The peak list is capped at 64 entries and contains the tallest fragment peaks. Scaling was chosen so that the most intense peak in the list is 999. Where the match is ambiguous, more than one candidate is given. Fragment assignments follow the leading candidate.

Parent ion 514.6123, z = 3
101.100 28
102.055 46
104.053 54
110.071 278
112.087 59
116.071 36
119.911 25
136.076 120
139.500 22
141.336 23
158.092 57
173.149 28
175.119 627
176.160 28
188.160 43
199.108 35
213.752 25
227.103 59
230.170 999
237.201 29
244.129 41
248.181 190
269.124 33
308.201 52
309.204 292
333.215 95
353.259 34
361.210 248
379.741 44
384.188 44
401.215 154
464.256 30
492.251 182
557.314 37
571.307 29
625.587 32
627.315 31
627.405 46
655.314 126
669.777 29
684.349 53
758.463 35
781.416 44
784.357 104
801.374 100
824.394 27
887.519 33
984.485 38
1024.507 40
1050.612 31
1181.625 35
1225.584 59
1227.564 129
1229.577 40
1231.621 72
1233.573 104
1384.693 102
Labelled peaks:
  175.12 y1
  401.22 y3
  758.46 y4
  379.74 y4²⁺
  887.52 y5
  1181.63 y7
  361.21 b1
  492.25 b2
  655.31 b3
  784.36 b4
  571.31 b5²⁺
  684.35 b7²⁺
  158.09 y1-NH3
  384.19 y3-NH3
  333.22 a1
  464.26 a2
  627.32 a3
  781.42 int MYEK[TMT6plex]
  102.06 Imm-E
  104.05 Imm-M
  112.09 Imm-R-NH3
  136.08 Imm-Y
  230.17 whole tag
Putative IDs:
1. [TMT6plex]-MMYEK[TMT6plex]PER - confident
Modifications: a TMT 6/10/11-plex tag on the N-terminus and a TMT 6/10/11-plex tag on K5
Molecular formula: C62[13C]8H114N14[15N]2O18S2
Precursor error: +0.2 ppm
Matched intensity: 60%
Backbone bonds with an ion: 6 of 7
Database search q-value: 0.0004
Species: Homo sapiens
Residues whose order the peaks leave open: P6-E7

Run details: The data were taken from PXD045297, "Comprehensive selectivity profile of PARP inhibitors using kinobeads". The sample derives from Homo sapiens. Recorded for this sample: material: lysate mix of HEK293, K-562, HepG2 cells and placenta; method: kinobeads pull-down, TMT labelled. Digestion: trypsin.